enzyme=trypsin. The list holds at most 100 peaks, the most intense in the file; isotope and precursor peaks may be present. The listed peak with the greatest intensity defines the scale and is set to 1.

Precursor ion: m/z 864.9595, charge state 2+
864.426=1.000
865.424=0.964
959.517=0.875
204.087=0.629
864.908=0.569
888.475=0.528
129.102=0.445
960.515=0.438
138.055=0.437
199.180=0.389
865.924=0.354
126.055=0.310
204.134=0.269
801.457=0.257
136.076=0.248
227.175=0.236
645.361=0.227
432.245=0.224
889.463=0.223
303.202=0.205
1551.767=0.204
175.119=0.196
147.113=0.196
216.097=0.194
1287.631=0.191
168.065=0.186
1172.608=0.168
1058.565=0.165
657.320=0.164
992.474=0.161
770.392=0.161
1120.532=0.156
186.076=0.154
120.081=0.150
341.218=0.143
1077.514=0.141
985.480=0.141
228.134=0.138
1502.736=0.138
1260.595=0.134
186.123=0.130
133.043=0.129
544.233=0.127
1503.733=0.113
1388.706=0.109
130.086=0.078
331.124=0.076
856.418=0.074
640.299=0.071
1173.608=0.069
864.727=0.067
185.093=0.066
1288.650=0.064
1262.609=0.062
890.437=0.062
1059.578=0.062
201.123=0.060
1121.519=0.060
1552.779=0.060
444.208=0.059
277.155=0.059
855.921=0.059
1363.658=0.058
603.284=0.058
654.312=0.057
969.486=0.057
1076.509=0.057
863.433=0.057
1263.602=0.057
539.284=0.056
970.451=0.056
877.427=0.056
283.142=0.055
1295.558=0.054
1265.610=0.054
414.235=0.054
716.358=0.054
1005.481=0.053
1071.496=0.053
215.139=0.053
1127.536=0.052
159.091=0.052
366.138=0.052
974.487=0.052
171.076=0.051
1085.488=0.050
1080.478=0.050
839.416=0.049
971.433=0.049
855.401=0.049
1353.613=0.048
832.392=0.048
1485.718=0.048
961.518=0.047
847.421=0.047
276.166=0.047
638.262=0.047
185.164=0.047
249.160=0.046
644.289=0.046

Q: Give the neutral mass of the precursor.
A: That works out to 1727.904 Da: (m/z − 1.00728) × 2.

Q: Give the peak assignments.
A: 147.113 y1 +K, 204.134 y2 +G, 303.202 y3 +V, 432.245 y4 +E, 645.361 y6 +NV, 801.457 y8 +GV, 888.475 y9 +S, 959.517 y10 +A, 1058.565 y11 +V, 1172.608 y12 +N, 1287.631 y13 +D, 1388.706 y14 +T, 1502.736 y15 +N, 227.175 b2 +LI, 341.218 b3 +N, 770.392 b7, 985.480 b10 +ASG, 129.102 y1-H2O, 130.086 y1-NH3, 186.123 y2-H2O, 414.235 y4-H2O, 1485.718 y15-NH3, 539.284 b5-H2O, 654.312 b6-NH3, 199.180 a2, 216.097 internal-ASG, 331.124 internal-NTD, 444.208 internal-INTD, 960.515 y10 iso1, 961.518 y10 iso2, 1059.578 y11 iso1, 1173.608 y12 iso1, 1503.733 y15 iso1

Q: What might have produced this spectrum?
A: LINTDNVASGVNVEVGK
Confidence in the match: 99%

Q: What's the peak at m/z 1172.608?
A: m/z: 1172.608 | Ion: y12 | Description: the last 12 residues (NVASGVNVEVGK), charge 1+

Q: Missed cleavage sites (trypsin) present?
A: No, none.

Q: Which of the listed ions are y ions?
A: y1, y2, y3, y4, y6, y8, y9, y10, y11, y12, y13, y14 and y15.

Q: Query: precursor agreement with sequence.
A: With a calculated m/z of 864.9600, the error comes to -0.5 ppm.